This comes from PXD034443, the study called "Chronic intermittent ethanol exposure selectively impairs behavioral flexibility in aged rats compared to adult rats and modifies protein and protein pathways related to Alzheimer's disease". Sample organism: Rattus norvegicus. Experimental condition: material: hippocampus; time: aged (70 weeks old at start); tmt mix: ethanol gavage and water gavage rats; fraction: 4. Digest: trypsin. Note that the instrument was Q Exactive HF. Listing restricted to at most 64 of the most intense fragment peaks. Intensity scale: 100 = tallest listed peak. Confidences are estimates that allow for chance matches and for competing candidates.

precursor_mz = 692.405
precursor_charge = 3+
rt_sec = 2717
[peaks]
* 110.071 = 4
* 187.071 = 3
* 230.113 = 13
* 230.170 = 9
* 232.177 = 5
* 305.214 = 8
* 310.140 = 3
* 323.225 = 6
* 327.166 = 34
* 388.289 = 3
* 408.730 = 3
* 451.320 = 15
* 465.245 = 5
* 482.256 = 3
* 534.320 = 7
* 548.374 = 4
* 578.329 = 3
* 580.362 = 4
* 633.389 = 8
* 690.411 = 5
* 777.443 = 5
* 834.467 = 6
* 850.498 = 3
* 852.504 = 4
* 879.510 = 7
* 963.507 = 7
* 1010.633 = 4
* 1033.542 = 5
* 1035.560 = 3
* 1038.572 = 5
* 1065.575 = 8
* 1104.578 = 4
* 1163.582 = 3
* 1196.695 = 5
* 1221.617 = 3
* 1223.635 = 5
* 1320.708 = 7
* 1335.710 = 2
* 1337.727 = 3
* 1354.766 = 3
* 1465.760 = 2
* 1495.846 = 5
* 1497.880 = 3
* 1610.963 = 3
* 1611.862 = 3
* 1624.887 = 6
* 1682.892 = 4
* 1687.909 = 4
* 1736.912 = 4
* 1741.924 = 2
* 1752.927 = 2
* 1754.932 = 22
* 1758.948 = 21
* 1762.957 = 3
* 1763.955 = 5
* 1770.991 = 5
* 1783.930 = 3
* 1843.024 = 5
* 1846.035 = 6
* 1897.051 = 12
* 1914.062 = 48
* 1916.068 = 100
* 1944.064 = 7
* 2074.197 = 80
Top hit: [TMTpro]-C[Carbamidomethyl]LK[TMTpro]GEGEIEK[TMTpro] - 90%
Modified residues: a TMTpro tag on the N-terminus, carbamidomethylation on C1, a TMTpro tag on K3 and a TMTpro tag on K10
Monoisotopic mass: 2074.1914 Da
Matched intensity: 13%
Bonds covered: 6 of 9
Species: Rattus norvegicus
Residues whose order the peaks leave open: G4-E5, G6-I8
Peak labels:
- intact tag, 305.214
- y1, 451.320
- b1, 465.245
- b2, 578.329
- y2, 580.362
- y5, 879.510
- b3, 1010.633
- y7, 1065.575
- b5, 1196.695
- b8, 1495.846
- y8, 1497.880
- y9, 1610.963
- b9, 1624.887